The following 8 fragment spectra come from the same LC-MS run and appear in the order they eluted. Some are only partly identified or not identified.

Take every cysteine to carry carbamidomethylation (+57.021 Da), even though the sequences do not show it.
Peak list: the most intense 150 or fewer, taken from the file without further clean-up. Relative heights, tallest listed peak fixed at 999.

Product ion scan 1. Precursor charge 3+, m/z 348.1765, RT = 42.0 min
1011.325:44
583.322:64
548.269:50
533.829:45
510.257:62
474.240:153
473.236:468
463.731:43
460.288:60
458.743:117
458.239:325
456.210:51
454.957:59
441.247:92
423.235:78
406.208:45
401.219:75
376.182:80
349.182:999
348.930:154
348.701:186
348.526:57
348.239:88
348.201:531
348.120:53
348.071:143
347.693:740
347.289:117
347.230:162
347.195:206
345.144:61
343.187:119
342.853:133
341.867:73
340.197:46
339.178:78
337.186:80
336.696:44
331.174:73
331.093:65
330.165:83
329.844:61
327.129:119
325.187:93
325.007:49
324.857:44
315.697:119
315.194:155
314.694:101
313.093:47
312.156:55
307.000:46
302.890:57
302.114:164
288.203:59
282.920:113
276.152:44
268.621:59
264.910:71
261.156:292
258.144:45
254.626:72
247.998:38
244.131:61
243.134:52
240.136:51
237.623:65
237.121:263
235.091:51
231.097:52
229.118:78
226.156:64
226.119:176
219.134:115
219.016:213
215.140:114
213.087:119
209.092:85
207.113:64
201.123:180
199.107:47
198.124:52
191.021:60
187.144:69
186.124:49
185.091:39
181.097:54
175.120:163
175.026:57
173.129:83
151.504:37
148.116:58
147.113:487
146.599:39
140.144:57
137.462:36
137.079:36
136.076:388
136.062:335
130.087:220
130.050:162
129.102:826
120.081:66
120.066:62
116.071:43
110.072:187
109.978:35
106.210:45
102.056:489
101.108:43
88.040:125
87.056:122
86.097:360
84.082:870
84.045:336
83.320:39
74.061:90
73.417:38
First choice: NKPTEPDNK
Probability: 90%
Assigned peaks:
74.061,y1^2+
84.045,immonium E-18
84.082,immonium K-17
87.056,a1
88.040,immonium D
101.108,immonium K
102.056,immonium E
129.102,y1-18
130.087,y1-17
147.113,y1
148.116,y1 13C
226.119,b2-17
237.121,y4^2+
237.623,y4^2+ 13C
244.131,y2-17
261.156,y2
327.129,internal PDN
340.197,b3
376.182,y3
423.235,b4-18
441.247,b4
456.210,y4-17
473.236,y4
474.240,y4 13C

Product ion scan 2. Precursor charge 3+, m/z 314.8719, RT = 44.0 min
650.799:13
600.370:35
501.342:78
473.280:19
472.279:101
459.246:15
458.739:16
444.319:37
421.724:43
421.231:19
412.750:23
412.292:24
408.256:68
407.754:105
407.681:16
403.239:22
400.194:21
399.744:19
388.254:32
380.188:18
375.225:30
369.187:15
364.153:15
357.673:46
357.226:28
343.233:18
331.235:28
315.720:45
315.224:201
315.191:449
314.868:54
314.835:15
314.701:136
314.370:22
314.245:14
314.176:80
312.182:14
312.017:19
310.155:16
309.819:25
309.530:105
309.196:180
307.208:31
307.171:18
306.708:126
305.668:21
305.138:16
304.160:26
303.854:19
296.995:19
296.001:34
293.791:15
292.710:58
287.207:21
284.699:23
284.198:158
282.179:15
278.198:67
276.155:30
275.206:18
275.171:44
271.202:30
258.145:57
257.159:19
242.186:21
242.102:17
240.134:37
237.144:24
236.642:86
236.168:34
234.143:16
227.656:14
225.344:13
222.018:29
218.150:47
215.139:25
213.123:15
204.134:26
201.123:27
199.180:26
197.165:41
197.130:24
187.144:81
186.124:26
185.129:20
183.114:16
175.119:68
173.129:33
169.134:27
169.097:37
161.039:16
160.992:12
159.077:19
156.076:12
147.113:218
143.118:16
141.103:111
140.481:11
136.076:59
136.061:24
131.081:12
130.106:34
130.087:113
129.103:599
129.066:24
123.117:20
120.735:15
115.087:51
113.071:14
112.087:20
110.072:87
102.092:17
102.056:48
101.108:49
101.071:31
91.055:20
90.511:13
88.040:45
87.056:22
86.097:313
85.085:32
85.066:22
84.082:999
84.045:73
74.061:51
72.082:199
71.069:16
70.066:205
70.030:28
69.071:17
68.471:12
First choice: KTLKPVEK
Probability: 99%
Assigned peaks:
70.066,immonium P
71.069,immonium P 13C
72.082,immonium V
74.061,y1^2+
84.045,immonium E-18
84.082,immonium K-17
85.085,immonium K-17 13C
86.097,immonium L/I
101.108,a1
102.056,immonium E
129.103,y1-18
130.087,y1-17
130.106,y1-18 13C
147.113,y1
213.123,b2-17
227.656,b4-17^2+
236.168,b4^2+
236.642,y4^2+
237.144,y4^2+ 13C
258.145,y2-18
276.155,y2
309.196,precursor-17^3+
309.530,precursor-17^3+ 13C
314.868,precursor^3+
343.233,b3
357.226,y6^2+
375.225,y3
407.754,y7^2+
408.256,y7^2+ 13C
472.279,y4
473.280,y4 13C
600.370,y5

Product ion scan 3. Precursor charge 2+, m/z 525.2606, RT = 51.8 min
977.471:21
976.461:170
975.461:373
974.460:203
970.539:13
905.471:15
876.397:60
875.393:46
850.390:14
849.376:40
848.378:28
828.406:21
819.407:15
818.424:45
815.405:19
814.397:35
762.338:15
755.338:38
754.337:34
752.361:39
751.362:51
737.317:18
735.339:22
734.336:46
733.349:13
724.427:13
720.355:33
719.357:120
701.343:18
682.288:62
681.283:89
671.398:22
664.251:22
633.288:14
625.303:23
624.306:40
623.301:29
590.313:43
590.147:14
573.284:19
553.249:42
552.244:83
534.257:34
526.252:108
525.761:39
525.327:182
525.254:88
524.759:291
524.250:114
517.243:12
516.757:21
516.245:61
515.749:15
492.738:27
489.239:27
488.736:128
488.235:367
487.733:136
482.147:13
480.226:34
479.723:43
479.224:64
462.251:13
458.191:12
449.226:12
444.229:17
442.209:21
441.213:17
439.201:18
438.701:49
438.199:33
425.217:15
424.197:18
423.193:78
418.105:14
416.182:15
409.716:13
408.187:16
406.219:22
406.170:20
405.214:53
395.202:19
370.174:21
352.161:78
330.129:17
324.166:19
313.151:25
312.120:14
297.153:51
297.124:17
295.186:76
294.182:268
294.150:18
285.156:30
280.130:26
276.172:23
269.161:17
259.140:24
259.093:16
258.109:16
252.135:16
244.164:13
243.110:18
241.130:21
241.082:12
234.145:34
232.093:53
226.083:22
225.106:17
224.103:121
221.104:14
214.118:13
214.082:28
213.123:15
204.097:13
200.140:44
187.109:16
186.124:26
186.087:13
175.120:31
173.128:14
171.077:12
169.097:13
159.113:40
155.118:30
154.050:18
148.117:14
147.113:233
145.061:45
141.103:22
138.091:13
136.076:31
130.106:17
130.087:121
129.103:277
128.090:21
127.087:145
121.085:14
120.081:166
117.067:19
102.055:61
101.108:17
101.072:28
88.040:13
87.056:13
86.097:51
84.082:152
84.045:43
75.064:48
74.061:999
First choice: SGSVEQEVSK
Probability: 90%
Assigned peaks:
84.045,immonium E-18
84.082,immonium K-17
101.072,immonium Q
101.108,immonium K
102.055,immonium E
117.067,a2
129.103,y1-18
130.087,y1-17
130.106,y1-18 13C
145.061,b2
147.113,y1
148.117,y1 13C
204.097,a3
214.082,b3-18
232.093,b3
234.145,y2
313.151,b4-18
409.716,y7^2+
444.229,y8-18^2+
462.251,y4
573.284,y5-17
590.313,y5
701.343,y6-18
719.357,y6
720.355,y6 13C
818.424,y7

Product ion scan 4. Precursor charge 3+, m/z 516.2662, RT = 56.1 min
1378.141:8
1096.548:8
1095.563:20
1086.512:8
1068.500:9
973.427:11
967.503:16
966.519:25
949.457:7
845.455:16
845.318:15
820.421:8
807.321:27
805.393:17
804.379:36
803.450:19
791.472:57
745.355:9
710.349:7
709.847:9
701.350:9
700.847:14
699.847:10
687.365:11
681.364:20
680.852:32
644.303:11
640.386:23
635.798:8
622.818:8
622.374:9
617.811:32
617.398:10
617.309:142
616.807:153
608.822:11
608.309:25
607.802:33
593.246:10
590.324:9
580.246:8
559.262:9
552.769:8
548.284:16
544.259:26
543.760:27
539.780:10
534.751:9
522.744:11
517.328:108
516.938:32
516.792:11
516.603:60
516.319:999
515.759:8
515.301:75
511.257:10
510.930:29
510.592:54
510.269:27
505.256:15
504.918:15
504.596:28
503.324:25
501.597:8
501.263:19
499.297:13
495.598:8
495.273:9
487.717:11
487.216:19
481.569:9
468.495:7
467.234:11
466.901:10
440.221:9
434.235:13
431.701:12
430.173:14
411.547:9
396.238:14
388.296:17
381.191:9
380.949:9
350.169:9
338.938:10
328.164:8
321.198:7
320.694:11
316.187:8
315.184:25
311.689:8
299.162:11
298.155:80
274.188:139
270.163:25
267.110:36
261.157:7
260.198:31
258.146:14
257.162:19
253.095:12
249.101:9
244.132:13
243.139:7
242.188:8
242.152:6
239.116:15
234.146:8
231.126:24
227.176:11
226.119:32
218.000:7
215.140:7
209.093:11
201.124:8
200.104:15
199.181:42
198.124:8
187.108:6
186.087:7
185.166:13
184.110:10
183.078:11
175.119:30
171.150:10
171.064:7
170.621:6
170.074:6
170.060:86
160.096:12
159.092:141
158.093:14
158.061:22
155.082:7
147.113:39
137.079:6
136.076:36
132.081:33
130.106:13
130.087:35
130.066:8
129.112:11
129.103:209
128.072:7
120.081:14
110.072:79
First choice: WKHEYYHDKLK
Probability: 99%
Assigned peaks:
110.072,immonium H
129.103,y1-18
130.087,y1-17
136.076,immonium Y
137.079,immonium Y 13C
147.113,y1
158.093,b2^2+
159.092,immonium W
160.096,immonium W 13C
242.188,y2-18
260.198,y2
298.155,b2-17
311.689,y5-18^2+
315.184,b2
316.187,b2 13C
320.694,y5^2+
321.198,y5^2+ 13C
381.191,internal HDK
388.296,y3
411.547,y9^3+
430.173,internal HEY
434.235,b3-18
503.324,y4
510.269,precursor-18^3+
510.592,precursor-17^3+
510.930,precursor-17^3+ 13C
522.744,b7^2+
544.259,internal YHDK
548.284,y8^2+
580.246,b8^2+
607.802,y9-18^2+
616.807,y9^2+
617.309,y9^2+ 13C
617.811,y9^2+ 13C2
622.374,y5-18
635.798,b9-17^2+
640.386,y5
644.303,b9^2+
680.852,y10^2+
700.847,b10^2+
701.350,b10^2+ 13C
803.450,y6
966.519,y7
1095.563,y8

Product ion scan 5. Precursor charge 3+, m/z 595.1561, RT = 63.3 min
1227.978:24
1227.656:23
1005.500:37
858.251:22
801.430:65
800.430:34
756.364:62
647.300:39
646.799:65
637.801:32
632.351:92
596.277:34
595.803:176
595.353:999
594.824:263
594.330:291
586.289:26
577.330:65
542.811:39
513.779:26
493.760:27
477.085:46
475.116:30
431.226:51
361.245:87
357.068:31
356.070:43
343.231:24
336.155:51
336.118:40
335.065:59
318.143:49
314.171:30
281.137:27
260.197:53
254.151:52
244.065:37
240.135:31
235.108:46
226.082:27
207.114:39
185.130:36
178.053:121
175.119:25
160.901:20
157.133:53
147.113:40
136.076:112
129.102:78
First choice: unassigned

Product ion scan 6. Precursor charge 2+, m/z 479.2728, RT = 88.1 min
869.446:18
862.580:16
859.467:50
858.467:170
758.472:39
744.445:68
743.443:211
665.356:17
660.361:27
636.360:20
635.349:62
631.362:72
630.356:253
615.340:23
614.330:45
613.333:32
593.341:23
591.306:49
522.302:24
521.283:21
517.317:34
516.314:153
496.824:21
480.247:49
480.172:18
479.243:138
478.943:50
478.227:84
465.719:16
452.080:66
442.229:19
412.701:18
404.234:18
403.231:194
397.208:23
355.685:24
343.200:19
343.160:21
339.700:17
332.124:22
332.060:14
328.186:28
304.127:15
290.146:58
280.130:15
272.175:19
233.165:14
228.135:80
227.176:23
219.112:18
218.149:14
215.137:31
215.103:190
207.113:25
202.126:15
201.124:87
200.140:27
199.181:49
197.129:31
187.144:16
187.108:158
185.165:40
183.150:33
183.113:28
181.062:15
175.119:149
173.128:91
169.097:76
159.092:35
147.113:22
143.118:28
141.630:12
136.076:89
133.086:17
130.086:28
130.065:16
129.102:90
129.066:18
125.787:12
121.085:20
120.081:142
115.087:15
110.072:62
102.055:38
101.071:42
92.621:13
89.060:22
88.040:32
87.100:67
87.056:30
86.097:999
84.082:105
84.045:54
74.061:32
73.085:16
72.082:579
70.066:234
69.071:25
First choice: VDLNILDR
Probability: 99%
Assigned peaks:
72.082,immonium V
73.085,immonium V 13C
86.097,immonium L/I
87.056,immonium N
87.100,immonium L/I 13C
88.040,immonium D
175.119,y1
187.108,a2
199.181,internal IL-28
200.140,internal LN-28
215.103,b2
227.176,internal IL
228.135,internal LN
290.146,y2
328.186,b3
343.160,internal DLN
403.231,y3
404.234,y3 13C
442.229,b4
516.314,y4
517.317,y4 13C
613.333,y5-17
630.356,y5
631.362,y5 13C
743.443,y6
744.445,y6 13C
858.467,y7
859.467,y7 13C

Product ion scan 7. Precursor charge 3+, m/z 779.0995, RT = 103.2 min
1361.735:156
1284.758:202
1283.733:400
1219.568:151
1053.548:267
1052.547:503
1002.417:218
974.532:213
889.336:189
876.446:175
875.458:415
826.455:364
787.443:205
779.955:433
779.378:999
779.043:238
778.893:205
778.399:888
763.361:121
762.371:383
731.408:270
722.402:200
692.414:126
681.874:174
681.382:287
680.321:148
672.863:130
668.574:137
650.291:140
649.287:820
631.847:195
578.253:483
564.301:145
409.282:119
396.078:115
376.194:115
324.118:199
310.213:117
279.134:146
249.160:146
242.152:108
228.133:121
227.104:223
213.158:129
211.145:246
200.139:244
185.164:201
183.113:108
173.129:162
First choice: LRLQNSNPEPLVVILASDSNR
Probability: 90%
Assigned peaks:
185.164,internal LV-28
211.145,internal PL
213.158,internal LV
227.104,internal PE
242.152,internal LQ
310.213,internal PLV
376.194,y3
409.282,internal PLVV
578.253,y5
631.847,b11^2+
649.287,y6
650.291,y6 13C
672.863,b12-17^2+
681.382,b12^2+
722.402,b13-17^2+
762.371,y7
787.443,b14^2+
826.455,b7
875.458,y8
974.532,y9
1052.547,b9
1053.548,b9 13C
1283.733,y12
1361.735,b12

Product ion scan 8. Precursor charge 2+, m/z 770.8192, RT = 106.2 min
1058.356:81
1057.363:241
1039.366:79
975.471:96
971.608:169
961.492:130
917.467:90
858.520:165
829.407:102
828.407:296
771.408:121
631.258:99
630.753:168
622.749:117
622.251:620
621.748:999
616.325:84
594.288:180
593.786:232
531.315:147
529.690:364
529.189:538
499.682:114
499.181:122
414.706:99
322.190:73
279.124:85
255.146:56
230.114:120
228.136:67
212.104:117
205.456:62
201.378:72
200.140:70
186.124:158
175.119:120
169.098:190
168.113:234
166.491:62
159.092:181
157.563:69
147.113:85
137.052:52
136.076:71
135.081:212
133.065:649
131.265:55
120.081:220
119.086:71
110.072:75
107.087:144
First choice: none found

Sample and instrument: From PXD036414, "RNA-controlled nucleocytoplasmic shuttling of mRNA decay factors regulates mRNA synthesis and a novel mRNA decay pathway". Source species: Saccharomyces cerevisiae. The study asks how nucleocytoplasmic shuttling of the yeast mRNA decay factor Xrn1, imported by the karyopherin Kap120 through two nuclear localization sequences, controls mRNA synthesis and decay. Proteomics runs profile the interactome of FLAG-tagged Xrn1 purified from yeast. FLAG-tagged Xrn1 interactome affinity purified from yeast, separated by SDS-PAGE, in-gel trypsin digestion, LC-MS/MS on Q Exactive. Conditions of this sample: treatment: anti-FLAG pull-down (bait Xrn1-FLAG); extract: SDS-PAGE in-gel tryptic digest. Peptides were generated by digestion with trypsin. The instrument in this experiment was Q Exactive; ions were fragmented by HCD.